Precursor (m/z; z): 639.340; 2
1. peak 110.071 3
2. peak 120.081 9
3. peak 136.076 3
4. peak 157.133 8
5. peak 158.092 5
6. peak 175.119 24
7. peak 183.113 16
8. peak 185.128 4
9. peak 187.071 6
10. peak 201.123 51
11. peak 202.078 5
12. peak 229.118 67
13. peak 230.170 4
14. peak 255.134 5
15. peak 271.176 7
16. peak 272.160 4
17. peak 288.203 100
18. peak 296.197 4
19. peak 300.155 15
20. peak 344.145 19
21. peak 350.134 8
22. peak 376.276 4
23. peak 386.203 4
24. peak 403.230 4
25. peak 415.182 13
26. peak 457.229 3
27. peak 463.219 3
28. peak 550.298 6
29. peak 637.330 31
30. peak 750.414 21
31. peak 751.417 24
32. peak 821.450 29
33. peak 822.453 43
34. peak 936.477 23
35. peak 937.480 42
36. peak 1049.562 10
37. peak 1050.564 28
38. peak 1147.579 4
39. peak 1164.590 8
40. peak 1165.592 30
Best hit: IDLDALSFDLR (very high)
PTMs: none | Formula: C57H92N14O19 | Intensity explained: 69% | Cleavages seen: 10 of 10 | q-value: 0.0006 | Neutral mass: 1276.665 Da | Residues the ladder does not order: none
Annotation:
y1: 175.12
y2: 288.20
y3: 403.23
y4: 550.30
y5: 637.33
y6: 750.41
y7: 821.45
y8: 936.48
y9: 1049.56
y10: 1164.59
b2: 229.12
b4: 457.23
y1-17: 158.09
y2-17: 271.18
y3-17: 386.20
a2: 201.12
int. AL-28: 157.13
int. AL: 185.13
int. DA: 187.07
int. ALS: 272.16
int. LDA: 300.16
int. DLD: 344.15
int. SFD: 350.13
int. DLDA: 415.18
int. LSFD: 463.22
immonium F: 120.08

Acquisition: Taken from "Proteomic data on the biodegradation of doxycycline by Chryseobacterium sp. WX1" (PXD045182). Organism of origin: Chryseobacterium sp. P567. The proteins underwent trypsin digestion. Instrument used: Orbitrap Exploris 480. Fragmentation used: HCD.